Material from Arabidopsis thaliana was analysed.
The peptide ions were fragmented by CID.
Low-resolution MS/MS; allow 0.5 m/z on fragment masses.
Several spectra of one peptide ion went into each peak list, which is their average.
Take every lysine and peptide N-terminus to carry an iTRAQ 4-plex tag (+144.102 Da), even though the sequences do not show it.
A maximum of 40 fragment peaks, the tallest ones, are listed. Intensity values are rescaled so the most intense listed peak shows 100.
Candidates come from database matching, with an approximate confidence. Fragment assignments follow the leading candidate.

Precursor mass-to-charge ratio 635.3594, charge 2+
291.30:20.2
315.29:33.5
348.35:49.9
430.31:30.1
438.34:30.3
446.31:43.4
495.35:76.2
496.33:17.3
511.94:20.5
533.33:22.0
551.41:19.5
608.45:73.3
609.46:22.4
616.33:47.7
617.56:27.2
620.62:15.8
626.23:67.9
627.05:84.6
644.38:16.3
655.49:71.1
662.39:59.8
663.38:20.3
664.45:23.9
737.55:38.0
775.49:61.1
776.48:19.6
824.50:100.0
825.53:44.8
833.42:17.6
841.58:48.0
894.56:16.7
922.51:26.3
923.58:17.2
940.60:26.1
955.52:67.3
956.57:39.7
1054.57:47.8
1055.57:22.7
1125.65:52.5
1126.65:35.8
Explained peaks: 291.30 is y1 +K | 348.35 is y2 +G | 495.35 is y3 +F | 608.45 is y4 +L | 737.55 is y5 +E | 824.50 is y6 +S | 955.52 is y7 +M | 1054.57 is y8 +V | 315.29 is b2 +AV | 446.31 is b3 +M | 533.33 is b4 +S | 662.39 is b5 +E | 775.49 is b6 +L | 922.51 is b7 +F | 644.38 is b5-H2O | 894.56 is a7 | 626.23 is precursor-H2O^2 | 496.33 is y3 isotope | 609.46 is y4 isotope | 663.38 is b5 isotope | 776.48 is b6 isotope | 825.53 is y6 isotope | 923.58 is b7 isotope | 956.57 is y7 isotope | 1055.57 is y8 isotope
Sequence: AVMSELFGK - very high
Modifications: only the fixed ones; Elemental formula: C52[13C]6H96N12[15N]2O15S; Explained intensity: 65%